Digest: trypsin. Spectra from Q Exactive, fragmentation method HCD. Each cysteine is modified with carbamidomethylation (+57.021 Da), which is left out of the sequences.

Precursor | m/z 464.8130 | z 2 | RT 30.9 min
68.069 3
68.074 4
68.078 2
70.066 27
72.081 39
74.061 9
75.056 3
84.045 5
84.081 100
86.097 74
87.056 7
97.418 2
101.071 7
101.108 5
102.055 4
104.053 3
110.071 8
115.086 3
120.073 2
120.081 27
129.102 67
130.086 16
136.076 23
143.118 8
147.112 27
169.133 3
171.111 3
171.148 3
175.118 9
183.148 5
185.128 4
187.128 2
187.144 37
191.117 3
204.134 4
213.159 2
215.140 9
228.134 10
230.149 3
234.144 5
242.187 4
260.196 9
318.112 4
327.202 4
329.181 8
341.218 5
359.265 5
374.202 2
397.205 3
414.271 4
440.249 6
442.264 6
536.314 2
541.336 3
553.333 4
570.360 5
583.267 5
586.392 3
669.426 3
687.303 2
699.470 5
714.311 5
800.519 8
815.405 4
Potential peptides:
#1 KTLNIVLK, 0.99
Intensity explained: 61% | Bond coverage: 6 of 7 | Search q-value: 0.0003 | Observed mass: 927.611 Da
Ion assignments: 147.112 -> y1, 260.196 -> y2, 359.265 -> y3, 586.392 -> y5, 699.470 -> y6, 800.519 -> y7, 230.149 -> b2, 570.360 -> b5, 669.426 -> b6, 129.102 -> y1-H2O, 130.086 -> y1-NH3, 242.187 -> y2-H2O, 440.249 -> b4-NH3, 553.333 -> b5-NH3, 101.108 -> a1, 327.202 -> int NIV, 329.181 -> int TLN, 341.218 -> int LNI, 442.264 -> int TLNI, 72.081 -> immonium V, 74.061 -> immonium T, 84.081 -> immonium K-NH3, 86.097 -> immonium L/I, 87.056 -> immonium N